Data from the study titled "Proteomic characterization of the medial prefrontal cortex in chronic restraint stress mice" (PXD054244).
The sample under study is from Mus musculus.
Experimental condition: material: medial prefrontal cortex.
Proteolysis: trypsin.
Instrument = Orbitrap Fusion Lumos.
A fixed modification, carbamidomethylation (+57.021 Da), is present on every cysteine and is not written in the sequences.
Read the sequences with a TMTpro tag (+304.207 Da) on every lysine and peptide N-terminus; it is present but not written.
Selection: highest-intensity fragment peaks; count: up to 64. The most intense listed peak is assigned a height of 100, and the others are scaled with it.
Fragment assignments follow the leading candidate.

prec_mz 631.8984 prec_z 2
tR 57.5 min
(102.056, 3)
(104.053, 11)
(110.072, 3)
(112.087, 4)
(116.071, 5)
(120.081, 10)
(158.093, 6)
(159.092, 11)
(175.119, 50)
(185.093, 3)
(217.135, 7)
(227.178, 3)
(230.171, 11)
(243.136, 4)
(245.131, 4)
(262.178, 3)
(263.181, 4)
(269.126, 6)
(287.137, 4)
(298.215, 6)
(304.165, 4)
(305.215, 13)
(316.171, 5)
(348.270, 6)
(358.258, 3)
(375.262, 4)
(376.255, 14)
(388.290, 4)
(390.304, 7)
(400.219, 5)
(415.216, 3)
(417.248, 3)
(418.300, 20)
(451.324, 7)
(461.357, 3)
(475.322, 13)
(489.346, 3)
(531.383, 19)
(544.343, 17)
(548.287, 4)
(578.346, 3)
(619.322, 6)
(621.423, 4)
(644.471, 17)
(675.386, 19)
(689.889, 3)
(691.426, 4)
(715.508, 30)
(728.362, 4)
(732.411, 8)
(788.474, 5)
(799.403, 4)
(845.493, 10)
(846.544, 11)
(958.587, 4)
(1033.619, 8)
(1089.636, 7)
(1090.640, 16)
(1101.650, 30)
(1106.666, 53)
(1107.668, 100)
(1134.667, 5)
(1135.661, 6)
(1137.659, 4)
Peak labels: 175.119 = y1 +R, 304.165 = y2 +E, 417.248 = y3 +L, 548.287 = y4 +M, 619.322 = y5 +A, 732.411 = y6 +I, 845.493 = y7 +I, 418.300 = b1 +L, 531.383 = b2 +I, 644.471 = b3 +I, 715.508 = b4 +A, 846.544 = b5 +M, 158.093 = y1-NH3, 287.137 = y2-NH3, 400.219 = y3-NH3, 390.304 = a1, 298.215 = internal-IIA, 316.171 = internal-IAM, 102.056 = imm(E), 104.053 = imm(M), 112.087 = imm(R-NH3), 305.215 = cleaved tag
Top hit: LIIAMLER - 99%
Formula: C51[13C]7H104N12[15N]2O14S | Calculated mass: 1261.7753 Da | Precursor mass error: +5.5 ppm | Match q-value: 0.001 | From protein: Dystonin (Dst, Q91ZU6) | Location: 365-372 | Taxon: Mus musculus | Order taken from the database: none